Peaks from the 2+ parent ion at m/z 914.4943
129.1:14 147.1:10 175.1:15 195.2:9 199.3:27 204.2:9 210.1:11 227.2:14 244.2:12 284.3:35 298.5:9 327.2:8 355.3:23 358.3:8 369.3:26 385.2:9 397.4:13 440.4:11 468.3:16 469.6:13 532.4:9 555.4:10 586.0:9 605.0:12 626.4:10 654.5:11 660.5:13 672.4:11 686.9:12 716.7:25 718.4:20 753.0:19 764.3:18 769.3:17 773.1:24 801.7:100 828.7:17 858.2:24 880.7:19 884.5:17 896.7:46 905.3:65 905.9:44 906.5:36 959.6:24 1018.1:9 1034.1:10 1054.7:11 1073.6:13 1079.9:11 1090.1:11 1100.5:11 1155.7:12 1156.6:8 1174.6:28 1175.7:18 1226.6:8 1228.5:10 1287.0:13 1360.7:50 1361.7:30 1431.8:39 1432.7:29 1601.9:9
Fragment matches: 147.1 [y1] | 532.4 [y4] | 718.4 [y6] | 959.6 [y8] | 1073.6 [y9] | 1174.6 [y10] | 1360.7 [y12] | 1431.8 [y13] | 716.7 [y13^2] | 773.1 [y14^2] | 1601.9 [y15] | 801.7 [y15^2] | 858.2 [y16^2] | 227.2 [b2] | 284.3 [b3] | 397.4 [b4] | 468.3 [b5] | 654.5 [b7] | 129.1 [y1-H2O] | 199.3 [a2] | 369.3 [a4] | 440.4 [a5] | 626.4 [a7] | 905.3 [precursor-H2O^2] | 1175.7 [y10 isotope] | 1361.7 [y12 isotope] | 1432.7 [y13 isotope]
Top hit: LIGLAGETNIQGEEQKK
Confidence: 0.99
Lower-ranked matches: none
PTMs: none
Mass error: +0.1 ppm
Explained intensity: 56%
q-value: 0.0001
Order taken from the database: G6-E7, I10-Q11, G12-E13, E14-K16

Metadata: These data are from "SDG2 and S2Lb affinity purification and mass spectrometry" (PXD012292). The sample analysed here came from Arabidopsis thaliana. The sample: material: seedlings; time: 10 days old. Digestion: trypsin. Instrument = Orbitrap Fusion. Expect fragment mass errors of up to 0.5 m/z.